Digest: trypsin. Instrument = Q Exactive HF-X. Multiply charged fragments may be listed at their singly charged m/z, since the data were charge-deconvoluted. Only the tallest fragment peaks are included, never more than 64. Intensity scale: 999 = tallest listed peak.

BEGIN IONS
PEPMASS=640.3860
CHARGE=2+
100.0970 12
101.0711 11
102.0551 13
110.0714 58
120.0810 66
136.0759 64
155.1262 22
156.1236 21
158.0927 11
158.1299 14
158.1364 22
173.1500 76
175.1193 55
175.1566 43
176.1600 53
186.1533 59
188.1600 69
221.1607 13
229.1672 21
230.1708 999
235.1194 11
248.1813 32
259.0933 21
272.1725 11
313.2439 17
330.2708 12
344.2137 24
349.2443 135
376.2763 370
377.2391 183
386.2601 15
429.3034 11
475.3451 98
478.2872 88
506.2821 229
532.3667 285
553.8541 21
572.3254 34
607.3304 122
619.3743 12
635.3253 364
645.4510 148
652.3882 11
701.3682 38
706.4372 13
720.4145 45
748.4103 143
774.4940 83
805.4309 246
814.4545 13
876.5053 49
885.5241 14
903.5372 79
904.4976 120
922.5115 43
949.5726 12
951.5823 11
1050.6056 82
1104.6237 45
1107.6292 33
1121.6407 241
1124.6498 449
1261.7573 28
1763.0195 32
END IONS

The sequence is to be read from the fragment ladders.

Given a precursor m/z of 640.3860 and a charge of 2+, the neutral mass equals 1278.757 Da.

Starting from water plus a proton (19.018), the y series reads from the C-terminus:
y1 376.2763: +357.2585 = K(+229.16)
y2 475.3451: +99.0688 = V
y3 532.3667: +57.0216 = G
y4 645.4510: +113.0843 = L/I
y5 774.4940: +129.0430 = E
y6 903.5372: +129.0432 = E
What remains between the final y ion and the whole peptide (MH+)? 376.23 = F with the terminal +229.16

b ions: N-terminus first, starting mass one proton (1.007):
b1 377.2391: +376.2318 = F with the terminal +229.16
b2 506.2821: +129.0430 = E
b3 635.3253: +129.0432 = E
b4 748.4103: +113.0850 = L/I
b5 805.4309: +57.0206 = G
b6 904.4976: +99.0667 = V
The gap from the last b ion to the whole peptide (MH+, less water) is 357.26, which corresponds to K(+229.16)

Record: peptide [TMT6plex]-FEELGVK[TMT6plex], matched; mass 1278.759 Da, calculated. Caveat: nothing in these steps tells L from I.

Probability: 0.99
Fragment matches: 376.2763 y_1; 475.3451 y_2; 532.3667 y_3; 645.4510 y_4; 774.4940 y_5; 903.5372 y_6; 377.2391 b_1; 506.2821 b_2; 635.3253 b_3; 748.4103 b_4; 805.4309 b_5; 904.4976 b_6; 885.5241 y_6-H2O; 349.2443 a_1; 478.2872 a_2; 607.3304 a_3; 720.4145 a_4; 876.5053 a_6; 259.0933 EE internal; 102.0551 immonium E; 120.0810 immonium F; 230.1708 intact tag